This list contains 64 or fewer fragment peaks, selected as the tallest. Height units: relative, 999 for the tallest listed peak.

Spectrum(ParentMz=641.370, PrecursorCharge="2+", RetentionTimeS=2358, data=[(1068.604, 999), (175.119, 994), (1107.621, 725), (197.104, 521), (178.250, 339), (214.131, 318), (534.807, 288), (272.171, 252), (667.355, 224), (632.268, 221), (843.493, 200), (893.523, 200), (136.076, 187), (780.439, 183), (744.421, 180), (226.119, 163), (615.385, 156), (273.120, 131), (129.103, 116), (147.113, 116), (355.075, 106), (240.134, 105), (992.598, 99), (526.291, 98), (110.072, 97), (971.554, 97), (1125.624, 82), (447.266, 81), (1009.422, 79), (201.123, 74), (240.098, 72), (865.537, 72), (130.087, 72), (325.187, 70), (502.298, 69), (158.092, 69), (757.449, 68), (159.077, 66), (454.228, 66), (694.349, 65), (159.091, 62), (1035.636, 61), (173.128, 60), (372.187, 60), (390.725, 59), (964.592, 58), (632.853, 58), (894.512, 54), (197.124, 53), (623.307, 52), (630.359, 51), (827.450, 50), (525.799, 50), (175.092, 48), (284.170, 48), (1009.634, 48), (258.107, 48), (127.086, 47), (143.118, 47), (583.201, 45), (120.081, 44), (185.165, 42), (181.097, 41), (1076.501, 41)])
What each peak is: 175.119 is y1 +R, 502.298 is y4 +LVD, 615.385 is y5 +I, 744.421 is y6 +E, 843.493 is y7 +V, 971.554 is y8 +Q, 1068.604 is y9 +P, 534.807 is y9^2, 214.131 is b2 +GR, 667.355 is b6, 780.439 is b7 +I, 390.725 is b7^2, 893.523 is b8 +L, 447.266 is b8^2, 992.598 is b9 +V, 1107.621 is b10 +D, 158.092 is y1-NH3, 273.120 is y2-NH3, 372.187 is y3-NH3, 525.799 is y9-H2O^2, 526.291 is y9-NH3^2, 197.104 is b2-NH3, 964.592 is a9, 632.853 is precursor-NH3^2, 226.119 is internal PQ, 325.187 is internal PQV, 454.228 is internal PQVE
What it could be:
1. GRPQVEILVDR (99%)
Calculated monoisotopic mass: 1280.7201 Da
Share of listed intensity explained: 66%
Cleavages seen: 9 of 10
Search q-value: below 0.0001
Neutral mass: 1280.725 Da

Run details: The sample originates from Moorella thermoacetica ATCC 39073. The sample: strain: ATCC 39073. Protein digestion was performed with trypsin. The mass spectrometer used was Orbitrap Fusion Lumos, with HCD as the fragmentation method.